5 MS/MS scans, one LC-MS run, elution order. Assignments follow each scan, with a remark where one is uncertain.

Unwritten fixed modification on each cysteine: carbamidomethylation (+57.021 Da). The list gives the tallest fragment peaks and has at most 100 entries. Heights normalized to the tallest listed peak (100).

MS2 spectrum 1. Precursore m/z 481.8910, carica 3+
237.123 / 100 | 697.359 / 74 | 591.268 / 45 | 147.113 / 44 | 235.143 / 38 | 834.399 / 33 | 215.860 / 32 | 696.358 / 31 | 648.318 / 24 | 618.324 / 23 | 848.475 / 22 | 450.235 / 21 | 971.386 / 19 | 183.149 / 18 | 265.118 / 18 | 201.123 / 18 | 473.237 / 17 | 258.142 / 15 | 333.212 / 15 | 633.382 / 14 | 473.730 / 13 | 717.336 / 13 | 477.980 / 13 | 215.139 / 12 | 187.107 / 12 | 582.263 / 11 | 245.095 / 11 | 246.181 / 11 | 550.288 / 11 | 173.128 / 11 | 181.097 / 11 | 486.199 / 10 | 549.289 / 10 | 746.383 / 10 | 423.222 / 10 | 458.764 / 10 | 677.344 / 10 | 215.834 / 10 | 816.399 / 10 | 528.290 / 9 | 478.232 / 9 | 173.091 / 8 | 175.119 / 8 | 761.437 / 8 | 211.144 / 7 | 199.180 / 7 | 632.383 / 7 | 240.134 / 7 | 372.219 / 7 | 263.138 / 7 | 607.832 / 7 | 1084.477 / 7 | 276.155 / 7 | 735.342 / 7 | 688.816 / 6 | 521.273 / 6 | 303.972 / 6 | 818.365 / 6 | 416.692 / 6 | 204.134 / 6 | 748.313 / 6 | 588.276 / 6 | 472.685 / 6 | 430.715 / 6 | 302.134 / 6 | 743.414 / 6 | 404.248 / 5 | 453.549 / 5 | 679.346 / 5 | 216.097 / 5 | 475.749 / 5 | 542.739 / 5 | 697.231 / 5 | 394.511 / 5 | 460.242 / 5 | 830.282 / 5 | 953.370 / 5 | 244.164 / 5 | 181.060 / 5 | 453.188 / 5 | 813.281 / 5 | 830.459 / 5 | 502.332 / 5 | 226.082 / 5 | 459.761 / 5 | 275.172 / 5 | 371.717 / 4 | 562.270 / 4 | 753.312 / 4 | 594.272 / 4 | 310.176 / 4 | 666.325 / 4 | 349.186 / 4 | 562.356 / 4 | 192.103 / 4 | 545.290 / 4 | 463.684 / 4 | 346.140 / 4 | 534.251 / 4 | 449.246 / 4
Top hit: unassigned
Precursor neutral mass: 1442.651 Da

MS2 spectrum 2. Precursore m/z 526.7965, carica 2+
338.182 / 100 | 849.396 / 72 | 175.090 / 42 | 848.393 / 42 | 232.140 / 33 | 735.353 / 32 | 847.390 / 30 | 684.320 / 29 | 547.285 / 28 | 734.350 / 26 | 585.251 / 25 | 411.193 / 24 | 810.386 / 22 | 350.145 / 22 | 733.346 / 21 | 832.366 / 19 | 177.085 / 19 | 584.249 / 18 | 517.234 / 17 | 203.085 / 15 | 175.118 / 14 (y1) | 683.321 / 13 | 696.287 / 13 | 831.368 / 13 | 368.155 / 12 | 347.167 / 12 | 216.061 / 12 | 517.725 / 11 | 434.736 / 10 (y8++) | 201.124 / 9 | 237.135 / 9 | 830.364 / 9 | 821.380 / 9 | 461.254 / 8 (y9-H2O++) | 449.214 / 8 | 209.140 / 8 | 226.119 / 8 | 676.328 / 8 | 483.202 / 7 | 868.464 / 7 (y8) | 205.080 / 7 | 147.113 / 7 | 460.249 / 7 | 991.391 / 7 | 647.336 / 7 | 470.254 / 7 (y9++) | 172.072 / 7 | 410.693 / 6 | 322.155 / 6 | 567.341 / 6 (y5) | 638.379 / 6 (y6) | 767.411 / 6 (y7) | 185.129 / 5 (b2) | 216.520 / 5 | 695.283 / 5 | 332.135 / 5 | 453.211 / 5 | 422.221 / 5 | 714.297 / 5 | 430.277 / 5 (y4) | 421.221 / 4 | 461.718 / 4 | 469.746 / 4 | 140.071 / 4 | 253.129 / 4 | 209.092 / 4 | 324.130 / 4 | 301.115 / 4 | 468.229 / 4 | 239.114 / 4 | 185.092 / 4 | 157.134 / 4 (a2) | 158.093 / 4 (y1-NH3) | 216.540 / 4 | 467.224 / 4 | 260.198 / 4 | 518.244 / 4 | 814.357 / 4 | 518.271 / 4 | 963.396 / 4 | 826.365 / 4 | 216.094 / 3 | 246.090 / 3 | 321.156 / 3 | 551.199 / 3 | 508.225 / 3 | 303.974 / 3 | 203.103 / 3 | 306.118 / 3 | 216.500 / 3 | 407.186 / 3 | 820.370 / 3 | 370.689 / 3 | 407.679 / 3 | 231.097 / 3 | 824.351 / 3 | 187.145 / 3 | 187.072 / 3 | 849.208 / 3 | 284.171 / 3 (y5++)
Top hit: LATEAHALAR
How sure: 90%
Calculated mass: 1051.5774 Da; Intensity explained: 8%; Precursor neutral mass: 1051.578 Da
Another precursor seems to contribute: AMNGESLDGR (2+, m/z 525.24): b2 203.085, y2 232.140, y3 347.167, y4 460.249, y5 547.285, y6 676.328, y7 733.346, y8 847.390

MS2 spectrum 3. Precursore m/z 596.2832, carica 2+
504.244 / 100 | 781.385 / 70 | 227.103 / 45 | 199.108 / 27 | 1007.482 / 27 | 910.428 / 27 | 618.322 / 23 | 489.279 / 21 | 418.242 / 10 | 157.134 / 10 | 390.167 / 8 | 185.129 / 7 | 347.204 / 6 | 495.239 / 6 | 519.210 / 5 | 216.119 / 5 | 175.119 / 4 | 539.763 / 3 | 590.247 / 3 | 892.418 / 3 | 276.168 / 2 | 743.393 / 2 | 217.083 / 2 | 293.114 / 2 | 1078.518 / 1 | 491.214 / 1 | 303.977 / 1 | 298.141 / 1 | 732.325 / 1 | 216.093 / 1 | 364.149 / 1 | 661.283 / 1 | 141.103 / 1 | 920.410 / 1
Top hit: not identified
Precursor neutral mass: 1190.552 Da
Several fragments fit a peptide of similar m/z: LAPEYEAAATR (2+, m/z 596.30): y1 175.119, b2 185.129, y2 276.168, y3 347.204, y4 418.242, y5 489.279, y6 618.322, y7 781.385, y8 910.428, y9 1007.482, y10 1078.518

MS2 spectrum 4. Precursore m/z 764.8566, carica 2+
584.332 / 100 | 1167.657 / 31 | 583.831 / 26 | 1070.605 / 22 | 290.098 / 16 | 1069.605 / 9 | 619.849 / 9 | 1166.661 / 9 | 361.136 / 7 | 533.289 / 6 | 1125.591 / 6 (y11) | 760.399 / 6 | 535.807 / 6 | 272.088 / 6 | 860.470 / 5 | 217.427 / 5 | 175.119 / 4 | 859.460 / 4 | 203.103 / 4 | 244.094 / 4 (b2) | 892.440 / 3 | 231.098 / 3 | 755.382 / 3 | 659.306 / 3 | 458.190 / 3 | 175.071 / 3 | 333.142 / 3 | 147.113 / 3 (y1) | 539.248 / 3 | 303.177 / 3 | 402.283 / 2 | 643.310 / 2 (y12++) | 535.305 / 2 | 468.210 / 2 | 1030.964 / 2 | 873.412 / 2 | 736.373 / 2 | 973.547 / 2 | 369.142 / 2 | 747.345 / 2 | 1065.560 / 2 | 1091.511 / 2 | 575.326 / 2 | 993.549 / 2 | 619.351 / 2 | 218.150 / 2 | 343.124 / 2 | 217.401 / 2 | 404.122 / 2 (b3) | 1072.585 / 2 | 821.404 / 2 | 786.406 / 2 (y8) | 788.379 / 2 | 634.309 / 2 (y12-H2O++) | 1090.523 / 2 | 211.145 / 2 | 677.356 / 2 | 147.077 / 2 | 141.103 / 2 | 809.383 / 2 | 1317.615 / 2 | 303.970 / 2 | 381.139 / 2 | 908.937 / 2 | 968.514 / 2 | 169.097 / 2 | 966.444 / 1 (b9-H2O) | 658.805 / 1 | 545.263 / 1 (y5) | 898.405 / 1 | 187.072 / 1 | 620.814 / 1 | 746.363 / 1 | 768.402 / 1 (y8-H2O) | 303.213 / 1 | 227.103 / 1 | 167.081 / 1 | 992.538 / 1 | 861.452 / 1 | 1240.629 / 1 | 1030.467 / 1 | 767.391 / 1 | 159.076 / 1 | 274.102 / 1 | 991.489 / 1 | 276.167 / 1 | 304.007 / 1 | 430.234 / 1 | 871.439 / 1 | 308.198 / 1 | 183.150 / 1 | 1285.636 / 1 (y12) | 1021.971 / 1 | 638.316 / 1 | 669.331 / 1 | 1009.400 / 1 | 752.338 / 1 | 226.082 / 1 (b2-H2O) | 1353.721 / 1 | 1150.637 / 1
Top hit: DQCPLEAGLHSSSK
How sure: 30%
Precursor neutral mass: 1527.699 Da

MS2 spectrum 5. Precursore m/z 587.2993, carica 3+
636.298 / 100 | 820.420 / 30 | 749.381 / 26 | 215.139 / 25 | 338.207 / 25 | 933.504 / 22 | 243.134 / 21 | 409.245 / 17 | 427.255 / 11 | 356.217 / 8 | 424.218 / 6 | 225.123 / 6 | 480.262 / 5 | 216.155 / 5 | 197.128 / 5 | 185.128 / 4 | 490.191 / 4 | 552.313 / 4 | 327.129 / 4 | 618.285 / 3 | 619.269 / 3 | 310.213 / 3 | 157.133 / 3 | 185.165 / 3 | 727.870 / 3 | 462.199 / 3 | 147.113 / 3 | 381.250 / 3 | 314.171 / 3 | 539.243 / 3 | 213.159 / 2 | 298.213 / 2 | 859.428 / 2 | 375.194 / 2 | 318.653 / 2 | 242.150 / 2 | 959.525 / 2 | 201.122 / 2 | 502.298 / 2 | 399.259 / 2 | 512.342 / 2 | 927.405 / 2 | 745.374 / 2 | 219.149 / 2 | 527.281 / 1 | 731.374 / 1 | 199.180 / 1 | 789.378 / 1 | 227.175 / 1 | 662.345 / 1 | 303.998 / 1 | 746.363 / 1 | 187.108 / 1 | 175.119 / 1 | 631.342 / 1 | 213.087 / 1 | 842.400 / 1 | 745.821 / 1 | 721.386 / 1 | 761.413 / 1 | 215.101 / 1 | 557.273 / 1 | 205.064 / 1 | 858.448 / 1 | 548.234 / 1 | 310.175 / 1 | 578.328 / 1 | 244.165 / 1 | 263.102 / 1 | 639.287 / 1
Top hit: unknown
Precursor neutral mass: 1758.876 Da

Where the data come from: In terms of species, the sample is from Bos taurus. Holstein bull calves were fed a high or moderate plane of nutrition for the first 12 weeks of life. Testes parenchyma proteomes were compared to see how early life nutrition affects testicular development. Experimental condition: material: testes parenchyma. The sample was digested using trypsin. Setup: Q Exactive, HCD.